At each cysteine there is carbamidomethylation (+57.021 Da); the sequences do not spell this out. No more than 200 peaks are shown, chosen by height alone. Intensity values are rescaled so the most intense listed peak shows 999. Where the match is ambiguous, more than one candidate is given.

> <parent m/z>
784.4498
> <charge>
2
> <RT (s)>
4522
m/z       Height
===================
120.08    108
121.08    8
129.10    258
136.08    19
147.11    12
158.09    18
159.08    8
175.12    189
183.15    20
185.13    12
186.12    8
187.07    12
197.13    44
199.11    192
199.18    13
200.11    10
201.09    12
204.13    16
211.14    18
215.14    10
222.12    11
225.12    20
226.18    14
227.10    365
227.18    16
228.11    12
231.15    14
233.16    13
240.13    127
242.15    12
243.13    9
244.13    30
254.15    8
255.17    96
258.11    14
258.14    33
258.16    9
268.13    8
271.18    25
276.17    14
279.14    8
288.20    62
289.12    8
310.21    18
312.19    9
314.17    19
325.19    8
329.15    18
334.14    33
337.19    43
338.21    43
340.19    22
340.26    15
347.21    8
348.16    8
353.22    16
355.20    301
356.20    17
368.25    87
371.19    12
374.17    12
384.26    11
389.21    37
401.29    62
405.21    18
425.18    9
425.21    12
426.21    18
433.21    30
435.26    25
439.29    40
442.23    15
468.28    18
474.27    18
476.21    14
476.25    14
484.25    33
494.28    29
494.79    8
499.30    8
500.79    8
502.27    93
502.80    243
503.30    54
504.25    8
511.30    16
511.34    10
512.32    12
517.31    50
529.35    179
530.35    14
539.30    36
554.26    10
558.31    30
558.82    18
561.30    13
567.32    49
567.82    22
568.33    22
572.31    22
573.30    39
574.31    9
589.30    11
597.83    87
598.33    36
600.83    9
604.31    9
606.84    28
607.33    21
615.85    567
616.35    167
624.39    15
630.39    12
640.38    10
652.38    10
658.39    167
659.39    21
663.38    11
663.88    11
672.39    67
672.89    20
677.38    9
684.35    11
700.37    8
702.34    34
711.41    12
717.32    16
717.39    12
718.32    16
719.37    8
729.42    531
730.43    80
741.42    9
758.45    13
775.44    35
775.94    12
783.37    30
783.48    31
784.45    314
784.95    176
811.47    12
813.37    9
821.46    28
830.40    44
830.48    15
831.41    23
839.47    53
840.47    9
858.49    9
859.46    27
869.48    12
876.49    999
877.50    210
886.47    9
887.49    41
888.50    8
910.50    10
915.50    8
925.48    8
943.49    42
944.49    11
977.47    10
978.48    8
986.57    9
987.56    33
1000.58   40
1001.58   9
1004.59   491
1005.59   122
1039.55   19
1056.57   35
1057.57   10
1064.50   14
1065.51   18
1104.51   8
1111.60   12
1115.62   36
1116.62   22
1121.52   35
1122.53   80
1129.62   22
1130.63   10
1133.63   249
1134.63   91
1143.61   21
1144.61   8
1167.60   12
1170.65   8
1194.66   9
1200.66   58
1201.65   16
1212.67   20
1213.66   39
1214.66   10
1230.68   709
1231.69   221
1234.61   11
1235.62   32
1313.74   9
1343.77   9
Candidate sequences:
* [Gln->pyro-Glu]-QLLPEKFAEQLIR: confident, 99%
Formula: C73H118N18O20
Explained intensity: 79%
Backbone bonds with an ion: 11 of 12
From protein: Deoxynucleoside triphosphate triphosphohydrolase SAMHD1 (SAMHD1, Q9Y3Z3)
Protein positions: 539-551
Organism: Homo sapiens
Residues whose order the peaks leave open: Q1-L2
Ion assignments: y1 at 175.12, y2 at 288.20, y3 at 401.29, y4 at 529.35, y5 at 658.39, y6 at 729.42, y7 at 876.49, y8 at 1004.59, y8 2+ at 502.80, y9 at 1133.63, y9 2+ at 567.32, y10 at 1230.68, y10 2+ at 615.85, y11 at 1343.77, y11 2+ at 672.39, b2 at 225.12, b3 at 338.21, b4 at 435.26, b7 at 839.47, b8 at 910.50, b9 at 1039.55, b10 at 1167.60, y1-NH3 at 158.09, y2-NH3 at 271.18, y3-NH3 at 384.26, y4-H2O at 511.34, y4-NH3 at 512.32, y5-H2O at 640.38, y6-H2O at 711.41, y7-H2O at 858.49, y7-NH3 at 859.46, y8-H2O at 986.57, y8-NH3 at 987.56, y8-NH3 2+ at 494.28, y9-H2O at 1115.62, y9-H2O 2+ at 558.31, y10-H2O at 1212.67, y10-NH3 at 1213.66, y10-H2O 2+ at 606.84, y10-NH3 2+ at 607.33, y11-H2O 2+ at 663.38, b7-H2O at 821.46, a2 at 197.13, a3 at 310.21, a7 at 811.47, p-H2O 2+ at 775.44, p 2+ at 784.45, int. LP-CO at 183.15, int. PE-CO at 199.11, int. LL-CO at 199.18, int. AE at 201.09, int. LP at 211.14, int. PE at 227.10, int. LL at 227.18, int. EK-H2O at 240.13, int. QL at 242.15, int. EQ at 258.11, int. EK at 258.14, int. KF at 276.17, int. AEQ at 329.15, int. PEK-H2O at 337.19, int. LPE at 340.19, int. KFA at 347.21, int. FAE at 348.16, int. PEK at 355.20, int. EQL at 371.19, int. EKF at 405.21, int. AEQL at 442.23, int. LPEK at 468.28, int. FAEQ at 476.21, int. EKFA at 476.25, int. PEKF at 502.27, int. PEKFA at 573.30, int. PEKFAE at 702.34, imm(F) at 120.08, imm(F) M+1 at 121.08, int. PE-CO M+1 at 200.11, int. PE M+1 at 228.11, int. PEK M+1 at 356.20, y8-NH3 2+ M+1 at 494.79, y8 2+ M+1 at 503.30, y4 M+1 at 530.35, y9-H2O 2+ M+1 at 558.82, y9 2+ M+1 at 567.82, int. PEKFA M+1 at 574.31, y10 2+ M+1 at 616.35, y5 M+1 at 659.39, y11 2+ M+1 at 672.89, y6 M+1 at 730.43, p-H2O 2+ M+1 at 775.94, p 2+ M+1 at 784.95, b7 M+1 at 840.47, y7 M+1 at 877.50, y8 M+1 at 1005.59, y9-H2O M+1 at 1116.62, y9 M+1 at 1134.63, y10-NH3 M+1 at 1214.66, y10 M+1 at 1231.69

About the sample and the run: The sample under study is from Homo sapiens. Experimental condition: clinical group: histologically normal; time: adult; material: natural killer cells; extract: basic reversed-phase peptide fractionation; method: basic reversed-phase fractionation, LTQ Orbitrap Elite; fraction: 26. MS2 fragmentation method: HCD.